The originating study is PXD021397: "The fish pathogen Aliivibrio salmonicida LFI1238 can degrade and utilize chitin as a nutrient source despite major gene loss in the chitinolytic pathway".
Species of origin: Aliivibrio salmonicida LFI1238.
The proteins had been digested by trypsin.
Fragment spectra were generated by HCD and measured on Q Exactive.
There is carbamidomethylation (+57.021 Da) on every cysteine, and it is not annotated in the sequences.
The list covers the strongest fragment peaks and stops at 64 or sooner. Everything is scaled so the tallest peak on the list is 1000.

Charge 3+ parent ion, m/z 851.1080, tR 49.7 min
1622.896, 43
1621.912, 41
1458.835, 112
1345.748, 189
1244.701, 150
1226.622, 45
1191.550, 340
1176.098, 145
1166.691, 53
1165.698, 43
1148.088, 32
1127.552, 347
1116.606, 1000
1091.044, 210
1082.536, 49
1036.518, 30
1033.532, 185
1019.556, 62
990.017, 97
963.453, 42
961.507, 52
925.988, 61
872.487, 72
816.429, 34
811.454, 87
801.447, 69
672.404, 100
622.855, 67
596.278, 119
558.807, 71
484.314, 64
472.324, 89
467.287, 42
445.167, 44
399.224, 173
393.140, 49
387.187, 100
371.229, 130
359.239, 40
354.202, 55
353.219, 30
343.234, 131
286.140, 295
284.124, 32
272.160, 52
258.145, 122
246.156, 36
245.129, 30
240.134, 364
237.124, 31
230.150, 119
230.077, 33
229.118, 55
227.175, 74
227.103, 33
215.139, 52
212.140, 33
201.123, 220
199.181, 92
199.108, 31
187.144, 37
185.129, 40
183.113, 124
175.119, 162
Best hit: VTGLDSGANDYLTKPFAEAELLAR
Posterior probability: 0.99
Modifications: none
Elemental formula: C113H179N29O38
Calculated mass: 2550.2966 Da
Intensity explained: 76%
From protein: Transcriptional regulator, response regulator (VSAL_II0650, B6ERS0)
Protein positions: 69-92
Annotation:
1622.896, 43 <?>
1621.912, 41 <?>
1458.835, 112 <y13>
1345.748, 189 <y12>
1244.701, 150 <y11>
1226.622, 45 <y23^2>
1191.550, 340 <?>
1176.098, 145 <y22^2>
1166.691, 53 <?>
1165.698, 43 <?>
1148.088, 32 <?>
1127.552, 347 <?>
1116.606, 1000 <y10>
1091.044, 210 <y20^2>
1082.536, 49 <y20-NH3^2>
1036.518, 30 <?>
1033.532, 185 <y19^2>
1019.556, 62 <y9>
990.017, 97 <y18^2>
963.453, 42 <?>
961.507, 52 <y17^2>
925.988, 61 <y16^2>
872.487, 72 <y8>
816.429, 34 <?>
811.454, 87 <y14^2>
801.447, 69 <y7>
672.404, 100 <y6>
622.855, 67 <y11^2>
596.278, 119 <?>
558.807, 71 <y10^2>
484.314, 64 <?>
472.324, 89 <y4>
467.287, 42 <?>
445.167, 44 <?>
399.224, 173 <?>
393.140, 49 <internal-NDY>
387.187, 100 <internal-TGLD>
371.229, 130 <b4>
359.239, 40 <y3>
354.202, 55 <?>
353.219, 30 <b4-H2O>
343.234, 131 <a4>
286.140, 295 <internal-GLD>
284.124, 32 <?>
272.160, 52 <internal-TGL>
258.145, 122 <b3>
246.156, 36 <y2>
245.129, 30 <internal-PF>
240.134, 364 <b3-H2O>
237.124, 31 <?>
230.150, 119 <a3>
230.077, 33 <internal-ND>
229.118, 55 <internal-LD>
227.175, 74 <internal-LL>
227.103, 33 <?>
215.139, 52 <internal-LT>
212.140, 33 <?>
201.123, 220 <b2>
199.181, 92 <internal-LL-CO>
199.108, 31 <?>
187.144, 37 <internal-LT-CO>
185.129, 40 <internal-LA>
183.113, 124 <b2-H2O>
175.119, 162 <y1>